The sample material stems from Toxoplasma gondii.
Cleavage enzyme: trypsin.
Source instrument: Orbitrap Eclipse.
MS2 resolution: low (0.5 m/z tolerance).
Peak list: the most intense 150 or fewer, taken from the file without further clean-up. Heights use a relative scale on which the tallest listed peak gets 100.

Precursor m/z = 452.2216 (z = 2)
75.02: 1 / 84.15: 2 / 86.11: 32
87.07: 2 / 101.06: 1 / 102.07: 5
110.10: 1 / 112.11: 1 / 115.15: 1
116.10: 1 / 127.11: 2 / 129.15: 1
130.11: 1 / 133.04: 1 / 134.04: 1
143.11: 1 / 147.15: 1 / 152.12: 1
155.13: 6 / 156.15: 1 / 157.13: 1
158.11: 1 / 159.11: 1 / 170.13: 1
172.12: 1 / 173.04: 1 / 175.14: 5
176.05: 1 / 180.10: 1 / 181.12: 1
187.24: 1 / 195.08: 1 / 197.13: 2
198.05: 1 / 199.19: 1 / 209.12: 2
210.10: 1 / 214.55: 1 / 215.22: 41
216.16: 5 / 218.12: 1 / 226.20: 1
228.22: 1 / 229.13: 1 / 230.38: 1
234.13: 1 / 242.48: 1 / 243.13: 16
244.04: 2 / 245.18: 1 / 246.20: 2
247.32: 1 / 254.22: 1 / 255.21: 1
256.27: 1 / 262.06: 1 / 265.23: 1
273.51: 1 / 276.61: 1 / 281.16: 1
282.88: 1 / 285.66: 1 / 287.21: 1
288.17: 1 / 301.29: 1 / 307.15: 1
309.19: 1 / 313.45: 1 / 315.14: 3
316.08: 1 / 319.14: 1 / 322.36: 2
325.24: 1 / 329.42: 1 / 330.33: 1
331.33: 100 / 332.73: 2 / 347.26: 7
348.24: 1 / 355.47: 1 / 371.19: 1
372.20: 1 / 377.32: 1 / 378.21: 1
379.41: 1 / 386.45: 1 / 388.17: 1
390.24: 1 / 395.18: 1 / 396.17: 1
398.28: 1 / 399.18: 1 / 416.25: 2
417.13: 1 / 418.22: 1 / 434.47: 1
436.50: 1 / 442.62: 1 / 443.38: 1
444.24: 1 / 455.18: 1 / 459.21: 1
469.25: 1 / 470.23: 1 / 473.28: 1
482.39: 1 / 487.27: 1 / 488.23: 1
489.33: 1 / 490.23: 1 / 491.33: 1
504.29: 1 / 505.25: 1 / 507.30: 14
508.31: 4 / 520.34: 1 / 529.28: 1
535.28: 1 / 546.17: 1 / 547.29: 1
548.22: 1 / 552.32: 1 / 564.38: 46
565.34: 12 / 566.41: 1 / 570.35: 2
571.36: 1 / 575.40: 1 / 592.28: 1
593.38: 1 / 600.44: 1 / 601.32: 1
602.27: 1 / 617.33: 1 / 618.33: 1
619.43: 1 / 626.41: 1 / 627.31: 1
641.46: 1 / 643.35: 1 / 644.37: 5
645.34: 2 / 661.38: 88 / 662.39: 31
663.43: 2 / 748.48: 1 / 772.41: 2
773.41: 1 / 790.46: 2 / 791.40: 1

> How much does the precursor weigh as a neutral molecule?
902.429 Da. Working: subtract the proton mass 1.00728 from the m/z, then multiply by 2.

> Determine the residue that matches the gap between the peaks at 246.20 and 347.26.
Observed 101.06, residue mass 101.05, matched to threonine (T).

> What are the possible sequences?
1. LEPGC(cam)TAR (firm)

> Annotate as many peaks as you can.
331.33 -> y6 2+ | 661.38 -> y6 | 564.38 -> y5 | 215.22 -> a2 | 662.39 -> y6 13C | 243.13 -> b2 | 507.30 -> y4 | 565.34 -> y5 13C | 347.26 -> y3 | 175.14 -> y1 | 644.37 -> y6-NH3 | 508.31 -> y4 13C | 246.20 -> y2 | 645.34 -> y6-NH3 13C

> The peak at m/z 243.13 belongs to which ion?
The ion b2 accounts for m/z 243.13: the first 2 residues (LE), charge 1+.

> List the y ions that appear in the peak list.
y1, y2, y3, y4, y5 and y6.

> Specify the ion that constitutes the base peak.
m/z 331.33 is y6 2+: the last 6 residues (PGCTAR), charge 2+.

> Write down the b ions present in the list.
b2.